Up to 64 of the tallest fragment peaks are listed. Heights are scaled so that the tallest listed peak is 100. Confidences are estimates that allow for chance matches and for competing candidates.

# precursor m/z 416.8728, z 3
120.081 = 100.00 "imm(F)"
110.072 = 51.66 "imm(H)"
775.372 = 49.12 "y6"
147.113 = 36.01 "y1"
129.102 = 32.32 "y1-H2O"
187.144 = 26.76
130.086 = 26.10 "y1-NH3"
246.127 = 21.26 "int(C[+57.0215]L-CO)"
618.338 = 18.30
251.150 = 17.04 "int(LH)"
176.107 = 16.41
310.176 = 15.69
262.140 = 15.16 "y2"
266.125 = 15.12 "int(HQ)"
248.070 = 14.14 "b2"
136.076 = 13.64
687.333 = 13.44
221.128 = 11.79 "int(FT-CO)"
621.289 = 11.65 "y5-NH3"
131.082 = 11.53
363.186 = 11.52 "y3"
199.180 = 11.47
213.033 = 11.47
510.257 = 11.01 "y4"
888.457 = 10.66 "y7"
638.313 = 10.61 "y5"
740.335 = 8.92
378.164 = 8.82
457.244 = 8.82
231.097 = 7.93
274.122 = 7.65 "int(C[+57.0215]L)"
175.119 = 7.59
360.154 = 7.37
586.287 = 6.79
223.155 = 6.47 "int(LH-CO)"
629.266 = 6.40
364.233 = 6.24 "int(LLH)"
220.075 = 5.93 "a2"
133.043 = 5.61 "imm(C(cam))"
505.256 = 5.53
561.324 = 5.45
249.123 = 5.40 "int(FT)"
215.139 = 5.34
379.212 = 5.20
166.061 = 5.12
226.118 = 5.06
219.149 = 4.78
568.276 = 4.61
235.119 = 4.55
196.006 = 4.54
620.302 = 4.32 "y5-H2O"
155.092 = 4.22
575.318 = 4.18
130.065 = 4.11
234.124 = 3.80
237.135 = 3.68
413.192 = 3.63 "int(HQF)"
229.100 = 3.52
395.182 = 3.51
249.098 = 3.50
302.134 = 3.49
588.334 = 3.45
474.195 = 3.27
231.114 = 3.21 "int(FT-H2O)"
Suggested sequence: SC[+57.0215]LLHQFTDK - very high
Mods: carbamidomethylation on C2
Molecular formula: C54H85N15O17S
Monoisotopic mass: 1247.5969 Da
Precursor error: -0.2 ppm
Explained intensity: 63%
Measured neutral mass: 1247.597 Da
Residues the ladder does not order: S1-C2

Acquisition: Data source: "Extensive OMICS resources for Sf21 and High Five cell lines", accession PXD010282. The study's record names Spodoptera frugiperda and Trichoplusia ni. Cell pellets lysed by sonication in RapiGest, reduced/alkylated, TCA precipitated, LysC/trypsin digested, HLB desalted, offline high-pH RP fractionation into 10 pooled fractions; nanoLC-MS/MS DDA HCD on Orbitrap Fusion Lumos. Experimental condition: strain: Sf21; material: cells; extract: tryptic peptides, high pH reversed-phase prefractionated; method: MaxQuant Andromeda peak list, HCD FTMS. Proteolytic enzyme: trypsin. Fragment m/z values are singly charged equivalents where a charge could be assigned, and as recorded otherwise.